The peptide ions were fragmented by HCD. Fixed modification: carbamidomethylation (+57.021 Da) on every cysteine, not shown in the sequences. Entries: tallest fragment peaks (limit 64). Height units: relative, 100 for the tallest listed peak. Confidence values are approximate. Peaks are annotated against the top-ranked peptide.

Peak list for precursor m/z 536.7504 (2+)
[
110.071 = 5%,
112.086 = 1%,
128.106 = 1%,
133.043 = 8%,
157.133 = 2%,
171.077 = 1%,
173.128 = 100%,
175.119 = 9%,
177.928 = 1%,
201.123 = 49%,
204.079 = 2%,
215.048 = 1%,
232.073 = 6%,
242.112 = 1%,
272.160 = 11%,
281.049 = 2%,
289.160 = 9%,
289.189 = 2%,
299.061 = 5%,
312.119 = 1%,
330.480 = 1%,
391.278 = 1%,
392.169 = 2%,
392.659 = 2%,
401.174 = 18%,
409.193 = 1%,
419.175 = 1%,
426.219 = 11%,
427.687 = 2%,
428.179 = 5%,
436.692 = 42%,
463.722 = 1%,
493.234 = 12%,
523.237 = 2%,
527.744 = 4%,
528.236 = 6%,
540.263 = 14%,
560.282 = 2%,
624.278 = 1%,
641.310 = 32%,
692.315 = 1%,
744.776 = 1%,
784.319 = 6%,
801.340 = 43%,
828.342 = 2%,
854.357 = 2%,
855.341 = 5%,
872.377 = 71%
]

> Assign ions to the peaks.
imm. H (110.071); imm. R-NH3 (112.086); imm. C(cam) (133.043); a2 (173.128); y1 (175.119); b2 (201.123); int. AC-CO (204.079); int. AC (232.073); b3 (272.160); y2 (289.160); y6-H2O++ (392.169); y6-NH3++ (392.659); y6++ (401.174); y3-NH3 (409.193); y3 (426.219); y7-H2O++ (427.687); y7-NH3++ (428.179); y7++ (436.692); y8++ (493.234); y4-NH3 (523.237); prec-H2O++ (527.744); prec-NH3++ (528.236); y4 (540.263); y5-NH3 (624.278); y5 (641.310); y6-NH3 (784.319); y6 (801.340); y7 (872.377)

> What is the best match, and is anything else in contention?
1) SLACTNHNR | 0.99

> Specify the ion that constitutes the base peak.
m/z 173.128 is a2: the first 2 residues (SL), charge 1+, minus CO.